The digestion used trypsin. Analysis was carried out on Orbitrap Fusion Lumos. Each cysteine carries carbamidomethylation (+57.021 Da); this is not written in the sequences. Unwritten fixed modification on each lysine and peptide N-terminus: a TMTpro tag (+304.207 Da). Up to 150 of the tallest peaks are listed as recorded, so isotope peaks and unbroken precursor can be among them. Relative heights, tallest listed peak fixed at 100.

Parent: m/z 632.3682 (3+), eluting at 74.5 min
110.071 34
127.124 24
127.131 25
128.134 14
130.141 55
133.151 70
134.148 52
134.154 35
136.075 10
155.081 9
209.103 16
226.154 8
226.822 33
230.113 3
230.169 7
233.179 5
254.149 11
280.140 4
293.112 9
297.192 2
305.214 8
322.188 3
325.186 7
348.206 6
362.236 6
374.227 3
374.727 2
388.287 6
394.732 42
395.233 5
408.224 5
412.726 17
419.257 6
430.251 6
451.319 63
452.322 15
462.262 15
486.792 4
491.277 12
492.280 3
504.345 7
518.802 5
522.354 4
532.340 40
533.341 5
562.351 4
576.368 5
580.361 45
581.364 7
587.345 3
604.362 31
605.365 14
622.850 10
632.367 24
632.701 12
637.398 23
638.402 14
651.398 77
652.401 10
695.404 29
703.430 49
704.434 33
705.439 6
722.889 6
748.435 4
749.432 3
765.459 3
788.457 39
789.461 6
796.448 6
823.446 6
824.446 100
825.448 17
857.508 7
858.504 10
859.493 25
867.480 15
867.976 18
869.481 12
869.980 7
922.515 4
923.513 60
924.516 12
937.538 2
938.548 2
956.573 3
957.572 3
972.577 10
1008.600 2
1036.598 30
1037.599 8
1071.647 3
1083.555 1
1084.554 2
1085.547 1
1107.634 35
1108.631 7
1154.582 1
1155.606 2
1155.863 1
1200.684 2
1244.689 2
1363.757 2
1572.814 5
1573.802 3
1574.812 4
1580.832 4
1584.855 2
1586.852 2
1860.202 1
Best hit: GGIYEVLAHAEK
Confidence: firm
Modifications: only the fixed ones
Theoretical neutral mass: 1894.0809 Da
Precursor mass error: +1.0 ppm
Cleavages seen: 11 of 11
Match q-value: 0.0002
Observed mass: 1894.083 Da
Fragment ions: 451.319 y1 | 580.361 y2 | 651.398 y3 | 788.457 y4 | 394.732 y4++ | 859.493 y5 | 430.251 y5++ | 972.577 y6 | 486.792 y6++ | 1071.647 y7 | 1200.684 y8 | 1363.757 y9 | 362.236 b1 | 419.257 b2 | 532.340 b3 | 695.404 b4 | 824.446 b5 | 923.513 b6 | 1036.598 b7 | 1107.634 b8 | 1244.689 b9 | 622.850 b9++ | 722.889 b11++ | 562.351 y2-H2O | 504.345 a3 | 796.448 a5 | 1008.600 a7 | 632.367 parent+++ | 209.103 internal-AH | 280.140 internal-AHA | 293.112 internal-YE | 322.188 internal-LAH | 110.071 imm H | 136.075 imm Y | 305.214 whole tag | 127.124 reporter | 127.131 reporter | 128.134 reporter | 130.141 reporter | 133.151 reporter | 134.148 reporter | 134.154 reporter | 395.233 y4++ iso1 | 452.322 y1 iso1 | 533.341 b3 iso1 | 581.364 y2 iso1 | 632.701 parent+++ iso1 | 652.401 y3 iso1 | 789.461 y4 iso1 | 825.448 b5 iso1 | 924.516 b6 iso1 | 1037.599 b7 iso1 | 1108.631 b8 iso1
Further peaks fit a co-eluting peptide: GEIVPGVATQWK, charge 3, m/z 631.71; its peaks: 491.277 b2 | 604.362 b3 | 637.398 y2 | 703.430 b4 | 765.459 y3 | 857.508 b6 | 937.538 y5 | 956.573 b7